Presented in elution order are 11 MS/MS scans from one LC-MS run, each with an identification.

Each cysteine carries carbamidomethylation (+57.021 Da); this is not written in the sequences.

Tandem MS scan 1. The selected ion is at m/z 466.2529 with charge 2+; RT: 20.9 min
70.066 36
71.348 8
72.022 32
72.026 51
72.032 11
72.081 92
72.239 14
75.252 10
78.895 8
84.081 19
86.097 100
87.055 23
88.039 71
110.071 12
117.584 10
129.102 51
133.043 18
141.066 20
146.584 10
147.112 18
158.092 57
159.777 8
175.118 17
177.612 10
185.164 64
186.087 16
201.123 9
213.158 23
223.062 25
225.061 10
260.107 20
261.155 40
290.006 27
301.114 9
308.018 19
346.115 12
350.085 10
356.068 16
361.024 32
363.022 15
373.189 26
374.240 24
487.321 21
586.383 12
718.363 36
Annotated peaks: 72.08 is immonium V, 84.08 is immonium K-NH3, 86.10 is immonium L/I, 87.06 is a(1)+, 129.10 is y(1)-H2O+, 133.04 is immonium C(cam), 147.11 is y(1)+, 158.09 is a(2)+, 186.09 is b(2)+, 261.16 is y(2)+, 346.12 is b(3)+, 373.19 is internal CVL, 374.24 is y(3)+, 487.32 is y(4)+, 586.38 is y(5)+
Hits: {"NACVLINK": 0.99}

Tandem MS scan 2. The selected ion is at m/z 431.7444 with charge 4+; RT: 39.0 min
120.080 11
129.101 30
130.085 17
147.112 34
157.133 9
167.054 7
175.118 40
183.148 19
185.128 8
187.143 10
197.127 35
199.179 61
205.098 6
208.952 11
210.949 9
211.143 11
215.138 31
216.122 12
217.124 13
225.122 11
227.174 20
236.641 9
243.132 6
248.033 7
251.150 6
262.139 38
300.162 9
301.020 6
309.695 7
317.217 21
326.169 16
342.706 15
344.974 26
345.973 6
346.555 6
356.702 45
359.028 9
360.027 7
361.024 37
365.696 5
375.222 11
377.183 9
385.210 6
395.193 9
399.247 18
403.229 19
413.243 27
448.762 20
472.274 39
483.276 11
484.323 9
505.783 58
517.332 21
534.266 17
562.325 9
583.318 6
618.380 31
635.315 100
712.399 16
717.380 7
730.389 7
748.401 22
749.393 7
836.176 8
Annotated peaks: 129.10 is y(1)-H2O+, 130.09 is y(1)-NH3+, 147.11 is y(1)+, 236.64 is y(4)++, 251.15 is b(2)+, 262.14 is y(2)+, 326.17 is internal PLD, 356.70 is b(6)++, 375.22 is y(3)+, 413.24 is b(7)++, 448.76 is b(8)++, 472.27 is y(4)+, 505.78 is b(9)++, 562.33 is b(10)++, 712.40 is b(6)+
Hits: {"IHRPAHLANLEPLDK": 0.99}

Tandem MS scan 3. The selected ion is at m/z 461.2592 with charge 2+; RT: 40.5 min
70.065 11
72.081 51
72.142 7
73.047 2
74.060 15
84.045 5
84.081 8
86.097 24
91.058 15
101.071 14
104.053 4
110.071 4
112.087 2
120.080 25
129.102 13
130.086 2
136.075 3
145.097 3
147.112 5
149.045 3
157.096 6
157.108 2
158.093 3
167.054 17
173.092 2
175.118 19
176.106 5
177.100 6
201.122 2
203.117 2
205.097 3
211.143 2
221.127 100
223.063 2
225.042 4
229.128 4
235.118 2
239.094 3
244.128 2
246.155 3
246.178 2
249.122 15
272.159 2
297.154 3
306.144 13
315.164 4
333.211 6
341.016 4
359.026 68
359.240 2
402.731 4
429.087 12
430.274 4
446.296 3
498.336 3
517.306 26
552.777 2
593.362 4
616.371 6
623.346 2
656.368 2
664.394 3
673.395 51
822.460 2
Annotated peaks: 72.08 is immonium V, 74.06 is a(1)+, 86.10 is immonium L/I, 112.09 is immonium R-NH3, 120.08 is immonium F, 129.10 is internal GV-CO, 157.10 is internal GV, 157.11 is y(1)-H2O+, 158.09 is y(1)-NH3+, 175.12 is y(1)+, 177.10 is internal FG-CO, 205.10 is internal FG, 221.13 is a(2)+, 229.13 is y(2)-NH3+, 244.13 is internal GVS, 246.16 is y(2)+, 249.12 is b(2)+, 272.16 is internal SAI, 306.14 is b(3)+, 315.16 is internal GVSA, 359.24 is y(3)+, 430.27 is y(4)+, 517.31 is y(5)+, 616.37 is y(6)+, 656.37 is y(7)-NH3+, 673.40 is y(7)+
Hits: {"TFGVSAIAR": 0.99}

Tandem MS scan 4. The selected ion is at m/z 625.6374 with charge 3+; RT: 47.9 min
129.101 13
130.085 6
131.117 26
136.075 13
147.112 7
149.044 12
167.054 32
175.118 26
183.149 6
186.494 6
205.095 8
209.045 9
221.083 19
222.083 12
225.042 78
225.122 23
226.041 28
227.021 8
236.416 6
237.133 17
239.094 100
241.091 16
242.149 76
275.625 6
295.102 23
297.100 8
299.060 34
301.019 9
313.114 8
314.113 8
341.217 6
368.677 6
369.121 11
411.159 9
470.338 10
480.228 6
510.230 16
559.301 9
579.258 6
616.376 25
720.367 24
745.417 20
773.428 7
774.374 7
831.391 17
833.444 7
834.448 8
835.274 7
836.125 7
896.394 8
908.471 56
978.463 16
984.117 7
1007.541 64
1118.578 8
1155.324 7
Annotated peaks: 175.12 is y(1)+, 237.13 is b(2)+, 510.23 is b(5)+, 579.26 is y(4)+, 720.37 is b(7)+, 774.37 is y(7)-CH4SO+, 831.39 is y(8)-CH4SO+, 833.44 is b(8)+, 978.46 is y(9)-CH4SO+
Hits: {"VHTGDPLIFGSTAEQM[Oxidation]R": 0.90}

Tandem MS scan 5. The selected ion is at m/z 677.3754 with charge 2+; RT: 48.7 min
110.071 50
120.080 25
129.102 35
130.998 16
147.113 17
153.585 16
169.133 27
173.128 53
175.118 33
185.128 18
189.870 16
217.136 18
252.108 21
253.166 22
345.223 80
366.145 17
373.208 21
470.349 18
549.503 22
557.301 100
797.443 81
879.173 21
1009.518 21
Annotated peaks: 175.12 is y(1)+, 253.17 is b(2)-NH3+, 345.22 is y(3)+, 557.30 is y(5)+, 797.44 is b(7)+, 1009.52 is b(9)+
Hits: {"LRELLGDPDLGR": 0.90}

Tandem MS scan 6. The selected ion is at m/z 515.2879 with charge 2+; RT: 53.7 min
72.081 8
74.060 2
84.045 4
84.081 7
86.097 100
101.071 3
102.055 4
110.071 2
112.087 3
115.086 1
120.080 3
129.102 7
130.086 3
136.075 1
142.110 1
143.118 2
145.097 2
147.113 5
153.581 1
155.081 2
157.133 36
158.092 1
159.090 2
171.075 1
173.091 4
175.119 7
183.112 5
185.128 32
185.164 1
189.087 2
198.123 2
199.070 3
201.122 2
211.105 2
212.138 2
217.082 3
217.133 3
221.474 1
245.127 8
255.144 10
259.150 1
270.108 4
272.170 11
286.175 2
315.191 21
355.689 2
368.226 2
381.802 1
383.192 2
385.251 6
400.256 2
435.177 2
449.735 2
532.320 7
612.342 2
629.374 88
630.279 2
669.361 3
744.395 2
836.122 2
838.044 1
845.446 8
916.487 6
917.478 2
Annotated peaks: 74.06 is immonium T, 86.10 is immonium L/I, 112.09 is immonium R-NH3, 120.08 is immonium F, 145.10 is internal AT-CO, 155.08 is internal AT-H2O, 157.13 is a(2)+, 158.09 is y(1)-NH3+, 173.09 is internal AT, 175.12 is y(1)+, 185.13 is b(2)+, 189.09 is internal TD-CO, 199.07 is internal TD-H2O, 217.08 is internal TD, 217.13 is internal PF-CO, 245.13 is internal PF, 255.14 is y(2)-NH3+, 272.17 is y(2)+, 286.18 is b(3)+, 315.19 is y(5)++, 368.23 is y(3)-NH3+, 383.19 is b(4)-H2O+, 385.25 is y(3)+, 449.74 is y(8)-H2O++, 532.32 is y(4)+, 612.34 is y(5)-NH3+, 629.37 is y(5)+, 744.40 is y(6)+, 845.45 is y(7)+, 916.49 is y(8)+
Hits: {"IATDPFLPR": 0.99}

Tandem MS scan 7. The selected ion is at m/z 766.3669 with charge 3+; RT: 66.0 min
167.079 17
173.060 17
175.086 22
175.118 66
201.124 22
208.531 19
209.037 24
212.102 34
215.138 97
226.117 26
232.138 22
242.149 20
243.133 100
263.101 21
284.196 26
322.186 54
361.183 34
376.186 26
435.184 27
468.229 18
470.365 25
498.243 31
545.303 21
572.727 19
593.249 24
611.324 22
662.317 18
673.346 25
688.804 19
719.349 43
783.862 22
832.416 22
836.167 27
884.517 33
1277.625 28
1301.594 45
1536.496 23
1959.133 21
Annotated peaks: 175.12 is y(1)+, 215.14 is a(2)+, 232.14 is y(2)+, 242.15 is internal LAG, 243.13 is b(2)+, 322.19 is internal ALH, 361.18 is y(3)+, 376.19 is internal FDL, 498.24 is y(4)+, 611.32 is y(5)+, 783.86 is y(15)++, 1301.59 is y(12)+
Hits: {"LEFDLLAGHGECTATALHEGR": 0.90}

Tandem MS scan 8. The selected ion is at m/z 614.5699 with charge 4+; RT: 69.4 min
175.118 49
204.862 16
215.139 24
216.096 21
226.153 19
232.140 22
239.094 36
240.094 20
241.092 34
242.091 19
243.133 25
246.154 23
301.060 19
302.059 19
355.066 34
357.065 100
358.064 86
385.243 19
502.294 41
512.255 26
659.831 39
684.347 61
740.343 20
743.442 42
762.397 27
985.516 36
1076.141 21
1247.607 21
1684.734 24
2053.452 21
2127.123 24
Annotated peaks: 175.12 is y(1)+, 246.15 is y(2)+, 512.26 is y(4)+, 659.83 is y(11)++, 762.40 is y(6)+, 1247.61 is y(10)+
Hits: {"AALGGTVASPALQADIEQHLHEAR": 0.90}

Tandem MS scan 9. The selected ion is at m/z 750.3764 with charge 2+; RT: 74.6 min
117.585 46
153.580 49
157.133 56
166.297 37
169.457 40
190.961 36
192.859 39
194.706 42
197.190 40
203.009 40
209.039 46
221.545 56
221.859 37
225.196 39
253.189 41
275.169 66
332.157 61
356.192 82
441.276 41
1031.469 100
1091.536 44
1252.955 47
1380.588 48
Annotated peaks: 157.13 is a(2)+, 275.17 is y(2)+, 356.19 is b(4)+, 1031.47 is y(8)+
Hits: {"ALNGLPYAYFDQK": 0.90}

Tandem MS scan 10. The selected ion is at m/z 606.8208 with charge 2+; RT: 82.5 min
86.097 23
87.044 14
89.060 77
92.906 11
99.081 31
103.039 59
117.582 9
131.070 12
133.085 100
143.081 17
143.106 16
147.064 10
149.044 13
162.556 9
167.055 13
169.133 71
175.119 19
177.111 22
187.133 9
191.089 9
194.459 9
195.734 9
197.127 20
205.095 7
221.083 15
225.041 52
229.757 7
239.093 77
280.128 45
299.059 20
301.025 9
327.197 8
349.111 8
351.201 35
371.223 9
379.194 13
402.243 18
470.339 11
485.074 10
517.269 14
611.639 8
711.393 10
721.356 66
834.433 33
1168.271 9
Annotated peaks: 86.10 is immonium L/I, 175.12 is y(1)+, 280.13 is b(3)+, 351.20 is a(4)+, 379.19 is b(4)+, 402.24 is y(3)+, 517.27 is y(4)+, 721.36 is y(6)+, 834.43 is y(7)+
Hits: {"[Gln->pyro-Glu]-QAPVIGFDINR": 0.99}

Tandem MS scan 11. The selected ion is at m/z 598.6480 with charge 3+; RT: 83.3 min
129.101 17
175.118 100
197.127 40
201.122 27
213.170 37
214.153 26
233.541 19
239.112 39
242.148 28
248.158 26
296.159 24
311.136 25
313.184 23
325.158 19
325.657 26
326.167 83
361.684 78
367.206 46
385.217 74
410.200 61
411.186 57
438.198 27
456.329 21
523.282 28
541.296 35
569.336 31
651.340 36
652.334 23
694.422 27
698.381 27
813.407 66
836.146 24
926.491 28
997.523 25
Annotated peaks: 129.10 is y(1)-H2O+, 214.15 is a(2)+, 239.11 is internal HT, 242.15 is b(2)+, 248.16 is y(2)+, 296.16 is b(3)-NH3+, 313.18 is b(3)+, 367.21 is y(3)-H2O+, 385.22 is y(3)+, 410.20 is b(4)-H2O+, 411.19 is b(4)-NH3+, 523.28 is b(5)-H2O+, 541.30 is b(5)+, 569.34 is y(5)+, 651.34 is b(6)-H2O+, 652.33 is b(6)-NH3+, 698.38 is y(6)+, 813.41 is y(7)+, 926.49 is y(8)+, 997.52 is y(9)+
Hits: {"QLADLQQALDEAIHTK": 0.99}

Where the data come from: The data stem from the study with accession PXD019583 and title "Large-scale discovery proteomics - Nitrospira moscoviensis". The sample derives from Nitrospira moscoviensis. The sample: run type: fraction series; strain: M-1; genome: NZ_CP011801.1; material: cells; medium: NOB mineral salts medium with nitrite; setting: membrane bioreactor, steady state; extract: soluble protein fraction, high pH reversed-phase fractionated; fraction: high pH fraction 5. Peptides were produced with trypsin as the protease. Which instrument? Q Exactive.